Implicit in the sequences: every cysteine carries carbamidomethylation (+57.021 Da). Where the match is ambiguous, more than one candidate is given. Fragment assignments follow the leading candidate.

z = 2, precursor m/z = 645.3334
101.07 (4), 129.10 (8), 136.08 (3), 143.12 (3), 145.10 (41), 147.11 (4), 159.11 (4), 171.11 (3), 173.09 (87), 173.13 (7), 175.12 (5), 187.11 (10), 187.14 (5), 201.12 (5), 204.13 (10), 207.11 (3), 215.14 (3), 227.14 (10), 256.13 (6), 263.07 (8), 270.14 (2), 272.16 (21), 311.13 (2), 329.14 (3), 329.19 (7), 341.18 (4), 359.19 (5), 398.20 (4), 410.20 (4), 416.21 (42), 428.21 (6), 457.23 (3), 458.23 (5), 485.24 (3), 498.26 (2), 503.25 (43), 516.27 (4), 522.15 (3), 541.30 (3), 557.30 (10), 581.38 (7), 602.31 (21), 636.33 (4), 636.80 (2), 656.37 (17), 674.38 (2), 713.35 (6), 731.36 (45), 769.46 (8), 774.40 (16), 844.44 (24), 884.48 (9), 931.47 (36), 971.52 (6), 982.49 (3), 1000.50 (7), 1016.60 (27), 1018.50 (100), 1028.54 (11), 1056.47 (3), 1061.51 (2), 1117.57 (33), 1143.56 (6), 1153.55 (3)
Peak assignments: y1 (147.11); y2 (204.13); y4 (416.21); y5 (503.25); y6 (602.31); y7 (731.36); y8 (844.44); y9 (931.47); y10 (1018.50); y11 (1117.57); b2 (173.09); b3 (272.16); b4 (359.19); y1-H2O (129.10); y2-NH3 (187.11); y4-H2O (398.20); y5-H2O (485.24); y7-H2O (713.35); y9-H2O(2+) (457.23); y10-H2O (1000.50); b4-H2O (341.18); b5-H2O (428.21); b6-H2O (541.30); a2 (145.10); p-H2O(2+) (636.33); int. AV-CO (143.12); int. AV (171.11); int. SI-CO (173.13); int. SI (201.12)
Peptide: TAVSSIEVSPDGK
Confidence in the match: very strong
Close rivals: nothing close
Molecular formula: C54H92N14O22
Theoretical neutral mass: 1288.6511 Da
Error: +0.9 ppm
Explained intensity: 73%
Measured neutral mass: 1288.652 Da
Order not fixed by the main ion series: T1-A2, P10-D11

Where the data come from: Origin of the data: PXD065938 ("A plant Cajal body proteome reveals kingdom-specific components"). Sample organism: Nicotiana benthamiana. The sample: material: leaf nuclear fractions and isolated Cajal bodies; extract: fluorescence-activated sorted nuclei and particles, crosslink reversed; method: label-free, Orbitrap Exploris 480, top20 HCD; pooled peak list. Cleaved with trypsin. Where isotope peaks gave a fragment's charge, it was converted to its singly charged m/z.